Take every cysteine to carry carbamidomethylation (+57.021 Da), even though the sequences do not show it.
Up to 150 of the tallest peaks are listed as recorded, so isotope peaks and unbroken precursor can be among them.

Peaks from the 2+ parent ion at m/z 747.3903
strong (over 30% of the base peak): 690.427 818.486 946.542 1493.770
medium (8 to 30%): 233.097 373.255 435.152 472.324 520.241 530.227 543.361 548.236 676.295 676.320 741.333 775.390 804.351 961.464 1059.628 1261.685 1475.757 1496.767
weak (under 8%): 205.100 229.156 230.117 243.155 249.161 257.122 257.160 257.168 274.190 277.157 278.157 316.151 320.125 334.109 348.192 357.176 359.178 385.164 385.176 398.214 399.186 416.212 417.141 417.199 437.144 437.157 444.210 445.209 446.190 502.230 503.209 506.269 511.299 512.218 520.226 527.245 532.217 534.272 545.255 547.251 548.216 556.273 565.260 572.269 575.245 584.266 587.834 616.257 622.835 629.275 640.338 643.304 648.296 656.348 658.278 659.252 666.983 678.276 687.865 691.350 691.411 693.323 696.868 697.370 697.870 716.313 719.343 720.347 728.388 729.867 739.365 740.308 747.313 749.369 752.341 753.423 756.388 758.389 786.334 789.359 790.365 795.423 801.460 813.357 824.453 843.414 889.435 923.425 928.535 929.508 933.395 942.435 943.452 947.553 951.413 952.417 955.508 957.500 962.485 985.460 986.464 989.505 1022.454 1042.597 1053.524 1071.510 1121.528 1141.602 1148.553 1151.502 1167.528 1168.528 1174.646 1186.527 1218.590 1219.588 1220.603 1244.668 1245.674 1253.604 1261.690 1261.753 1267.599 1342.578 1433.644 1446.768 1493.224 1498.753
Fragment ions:
y2: 274.19
y3: 373.26
y4: 472.32
y5: 543.36
y6: 690.43
y7: 818.49
y8: 946.54
y9: 1059.63
y10: 1174.65
y10^2: 587.83
y11: 1261.69
y12^2: 696.87
b2: 233.10
b3: 320.13
b4: 435.15
b5: 548.24
b6: 676.30
b7: 804.35
b8: 951.41
b9: 1022.45
b10: 1121.53
b11: 1220.60
y2-NH3: 257.16
y7-NH3: 801.46
y8-NH3: 929.51
y9-NH3: 1042.60
y11-NH3: 1244.67
y11-NH3^2: 622.84
y12-H2O^2: 687.87
b4-H2O: 417.14
b5-H2O: 530.23
b6-H2O: 658.28
b7-H2O: 786.33
a2: 205.10
a5: 520.24
a6: 648.30
a8: 923.43
precursor: 1493.77
int. QQ: 257.12
int. SDL: 316.15
int. DLQ: 357.18
int. SDLQ: 444.21
y12^2 M+1: 697.37
y12^2 M+2: 697.87
y8 M+1: 947.55
b8 M+1: 952.42
y11-NH3 M+1: 1245.67
Top candidate: TMSDLQQFAVVVR
Match confidence: 0.99
Formula: C65H108N18O20S
Calculated mass: 1492.7708 Da
Error: -3.2 ppm
Bonds covered: 11 of 12
Protein: Thioesterase superfamily protein (Amuc_0568, B2UPC8)
Residues whose order the peaks leave open: V12-R13

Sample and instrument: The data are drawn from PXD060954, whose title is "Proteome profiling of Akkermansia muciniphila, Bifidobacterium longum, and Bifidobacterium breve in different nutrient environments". Derived from Akkermansia muciniphila ATCC BAA-835. Sample conditions: strain: ATCC BAA-835; treatment: monoculture; medium: BHI base medium; material: cell pellet; time: 24 h. Enzymatic digestion was performed using trypsin. Mass spectrometer: timsTOF Pro.